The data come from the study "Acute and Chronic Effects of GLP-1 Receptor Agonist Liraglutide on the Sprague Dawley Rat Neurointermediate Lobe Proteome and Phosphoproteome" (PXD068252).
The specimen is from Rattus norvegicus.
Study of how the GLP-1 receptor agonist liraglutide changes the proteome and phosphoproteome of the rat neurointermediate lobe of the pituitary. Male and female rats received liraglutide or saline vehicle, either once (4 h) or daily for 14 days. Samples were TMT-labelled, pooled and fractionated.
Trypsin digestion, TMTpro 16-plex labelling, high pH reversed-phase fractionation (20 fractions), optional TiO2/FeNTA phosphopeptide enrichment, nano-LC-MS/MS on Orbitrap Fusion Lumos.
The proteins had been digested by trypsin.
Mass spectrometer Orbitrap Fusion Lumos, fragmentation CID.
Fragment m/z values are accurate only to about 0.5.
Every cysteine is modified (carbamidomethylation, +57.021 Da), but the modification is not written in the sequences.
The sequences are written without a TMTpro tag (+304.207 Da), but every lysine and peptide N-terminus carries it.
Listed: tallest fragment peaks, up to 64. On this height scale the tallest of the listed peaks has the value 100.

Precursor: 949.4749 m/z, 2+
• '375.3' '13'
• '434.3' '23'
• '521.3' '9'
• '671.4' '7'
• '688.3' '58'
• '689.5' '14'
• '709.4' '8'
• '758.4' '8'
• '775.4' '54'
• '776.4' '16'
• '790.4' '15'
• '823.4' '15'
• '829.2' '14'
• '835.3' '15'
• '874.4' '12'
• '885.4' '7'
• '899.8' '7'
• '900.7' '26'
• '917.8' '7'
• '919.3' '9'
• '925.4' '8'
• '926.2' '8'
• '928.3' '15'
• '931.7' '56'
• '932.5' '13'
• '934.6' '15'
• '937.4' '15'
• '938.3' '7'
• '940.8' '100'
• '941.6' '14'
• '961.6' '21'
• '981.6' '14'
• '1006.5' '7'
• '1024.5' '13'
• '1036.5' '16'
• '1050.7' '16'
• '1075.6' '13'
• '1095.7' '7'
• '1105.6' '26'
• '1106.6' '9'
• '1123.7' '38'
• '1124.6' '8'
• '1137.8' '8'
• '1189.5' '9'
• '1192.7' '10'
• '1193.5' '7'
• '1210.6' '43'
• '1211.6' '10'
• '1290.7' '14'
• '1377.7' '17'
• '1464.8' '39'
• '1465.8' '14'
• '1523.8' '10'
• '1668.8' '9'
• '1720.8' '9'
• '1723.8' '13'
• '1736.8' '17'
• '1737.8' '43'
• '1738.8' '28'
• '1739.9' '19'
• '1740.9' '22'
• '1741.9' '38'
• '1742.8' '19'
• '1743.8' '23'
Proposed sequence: ESSTNNSVSPSESLR, confident
Mods: only the fixed ones
Molecular formula: C70[13C]7H129N21[15N]2O32
Theoretical neutral mass: 1896.9350 Da
Mass error: +0.2 ppm
Matched intensity: 55%
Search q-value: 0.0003
Species: Rattus norvegicus
Residues the ladder does not order: P10-E12, S13-L14
What each peak is: y3 (375.3); b1 (434.3); b2 (521.3); y6-NH3 (671.4); y6 (688.3); y6 13C (689.5); b4 (709.4); y7 (775.4); y7 13C (776.4); b5 (823.4); y8 (874.4); b6 (937.4); b6 13C (938.3); prec-H2O^2+ (940.8); y9 (961.6); b7-H2O (1006.5); b7 (1024.5); y10 (1075.6); a8 (1095.7); b8-H2O (1105.6); b8 (1123.7); b8 13C (1124.6); y11 (1189.5); b9-H2O (1192.7); b9 (1210.6); b9 13C (1211.6); y12 (1290.7); y13 (1377.7); y14 (1464.8); y14 13C (1465.8); b12 (1523.8); b14 (1723.8)